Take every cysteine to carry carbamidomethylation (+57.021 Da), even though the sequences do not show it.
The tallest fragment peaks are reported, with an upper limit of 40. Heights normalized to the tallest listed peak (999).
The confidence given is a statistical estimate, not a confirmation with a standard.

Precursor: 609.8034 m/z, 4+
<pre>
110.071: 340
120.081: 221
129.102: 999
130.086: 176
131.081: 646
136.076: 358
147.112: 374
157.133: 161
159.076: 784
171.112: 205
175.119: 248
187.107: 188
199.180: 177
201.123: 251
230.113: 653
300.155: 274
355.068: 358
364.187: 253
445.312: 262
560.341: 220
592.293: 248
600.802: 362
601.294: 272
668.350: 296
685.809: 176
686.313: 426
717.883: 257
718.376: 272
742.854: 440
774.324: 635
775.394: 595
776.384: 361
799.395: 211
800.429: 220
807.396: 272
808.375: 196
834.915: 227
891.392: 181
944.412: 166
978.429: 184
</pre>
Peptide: GTDKEQDIDVSSHSYTIN[Deamidated]GLKK, 0.90
Elemental formula: C103H166N28O40
Bond coverage: 8 of 21
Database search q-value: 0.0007
Protein match: Neogenin (Neo1, P97798)
Species: Mus musculus
Measured neutral mass: 2435.184 Da
Order not fixed by the main ion series: G1-T2, D3-D7, S11-I17, G19-K21
Peak labels: [(110.07, "immonium H"), (129.10, "y1-18"), (130.09, "y1-17"), (131.08, "a2"), (136.08, "immonium Y"), (147.11, "y1"), (159.08, "b2"), (445.31, "y4"), (560.34, "y5"), (668.35, "y12^2"), (717.88, "y13^2"), (718.38, "y13^2 13C"), (774.32, "b7"), (775.39, "y14^2")]

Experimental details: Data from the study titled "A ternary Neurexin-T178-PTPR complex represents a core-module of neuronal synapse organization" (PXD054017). Organisms in this study: Mus musculus and Rattus norvegicus. Sample conditions: material: brain membrane fraction; treatment: none (input membranes); method: Q Exactive HF-X, HCD top25. The protease here was trypsin. Fragmentation used: HCD.